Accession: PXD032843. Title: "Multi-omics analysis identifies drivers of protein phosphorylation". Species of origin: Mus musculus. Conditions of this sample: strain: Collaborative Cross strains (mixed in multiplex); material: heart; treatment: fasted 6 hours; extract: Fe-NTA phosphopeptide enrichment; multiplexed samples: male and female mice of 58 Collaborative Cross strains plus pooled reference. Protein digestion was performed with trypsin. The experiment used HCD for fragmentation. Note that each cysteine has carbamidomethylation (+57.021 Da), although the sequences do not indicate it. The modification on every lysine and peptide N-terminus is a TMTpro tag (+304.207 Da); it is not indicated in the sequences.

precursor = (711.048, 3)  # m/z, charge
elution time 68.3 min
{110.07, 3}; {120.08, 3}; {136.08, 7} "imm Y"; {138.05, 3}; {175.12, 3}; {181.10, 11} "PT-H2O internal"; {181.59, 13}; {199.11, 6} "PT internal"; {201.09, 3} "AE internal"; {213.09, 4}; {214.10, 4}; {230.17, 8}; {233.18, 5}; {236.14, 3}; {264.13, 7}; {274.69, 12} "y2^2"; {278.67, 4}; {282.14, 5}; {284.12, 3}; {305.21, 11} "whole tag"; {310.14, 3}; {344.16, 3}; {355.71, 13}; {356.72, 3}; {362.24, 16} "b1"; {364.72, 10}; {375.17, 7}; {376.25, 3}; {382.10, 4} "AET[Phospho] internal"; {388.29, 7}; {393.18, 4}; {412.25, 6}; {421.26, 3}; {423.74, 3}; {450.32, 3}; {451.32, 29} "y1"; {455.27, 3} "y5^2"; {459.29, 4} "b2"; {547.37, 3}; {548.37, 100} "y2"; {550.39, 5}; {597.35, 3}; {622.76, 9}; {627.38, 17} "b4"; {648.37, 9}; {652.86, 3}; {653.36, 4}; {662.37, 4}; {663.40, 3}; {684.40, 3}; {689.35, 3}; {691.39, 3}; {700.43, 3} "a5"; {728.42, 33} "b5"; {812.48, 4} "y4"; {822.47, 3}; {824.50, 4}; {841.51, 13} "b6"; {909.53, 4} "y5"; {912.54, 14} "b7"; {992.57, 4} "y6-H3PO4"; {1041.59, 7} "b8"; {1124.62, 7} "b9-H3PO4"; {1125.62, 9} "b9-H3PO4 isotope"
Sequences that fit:
1) GPPATLAET[Phospho]PTYPK (99%)
Chemical formula: C82[13C]14H154N17[15N]4O30P | Cleavages seen: 11 of 13 | Species: Mus musculus | Order not shown by the fragments: P3-A4, T11-Y12